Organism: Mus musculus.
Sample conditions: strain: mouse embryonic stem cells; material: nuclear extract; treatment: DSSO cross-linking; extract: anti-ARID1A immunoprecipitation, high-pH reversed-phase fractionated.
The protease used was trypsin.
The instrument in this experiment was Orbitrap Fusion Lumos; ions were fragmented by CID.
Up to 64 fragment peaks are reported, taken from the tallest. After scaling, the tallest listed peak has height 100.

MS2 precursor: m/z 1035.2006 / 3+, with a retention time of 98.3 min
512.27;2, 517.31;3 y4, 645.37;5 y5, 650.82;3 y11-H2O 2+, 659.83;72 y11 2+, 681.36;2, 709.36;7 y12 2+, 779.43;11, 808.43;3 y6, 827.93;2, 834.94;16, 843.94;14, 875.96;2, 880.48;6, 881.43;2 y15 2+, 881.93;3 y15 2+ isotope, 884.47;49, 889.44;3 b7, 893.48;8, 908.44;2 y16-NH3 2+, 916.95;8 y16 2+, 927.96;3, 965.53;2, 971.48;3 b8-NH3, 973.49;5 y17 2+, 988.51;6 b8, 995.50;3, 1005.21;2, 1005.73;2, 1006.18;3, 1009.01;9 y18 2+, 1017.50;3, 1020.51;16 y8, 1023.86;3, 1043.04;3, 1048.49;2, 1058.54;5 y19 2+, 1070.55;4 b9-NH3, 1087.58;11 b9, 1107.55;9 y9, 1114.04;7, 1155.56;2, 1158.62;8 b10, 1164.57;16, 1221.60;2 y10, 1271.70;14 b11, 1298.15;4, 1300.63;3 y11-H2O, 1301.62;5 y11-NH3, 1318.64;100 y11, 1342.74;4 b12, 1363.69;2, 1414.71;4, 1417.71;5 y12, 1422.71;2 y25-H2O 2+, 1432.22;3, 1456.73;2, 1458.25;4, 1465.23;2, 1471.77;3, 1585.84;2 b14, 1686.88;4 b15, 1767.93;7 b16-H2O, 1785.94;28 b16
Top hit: LQQYENLVVALAENTVPNSPDYQQLTR, confident
PTMs: none
Explained intensity: 66%
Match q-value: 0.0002
From protein: Rho guanine nucleotide exchange factor 39 (Arhgef39, Q66JY6)
Position in protein: 156-182
Species: Mus musculus
Observed mass: 3102.580 Da
Stretches of unproven order: L1-L7, E13-N14, P20-D21, Q24-R27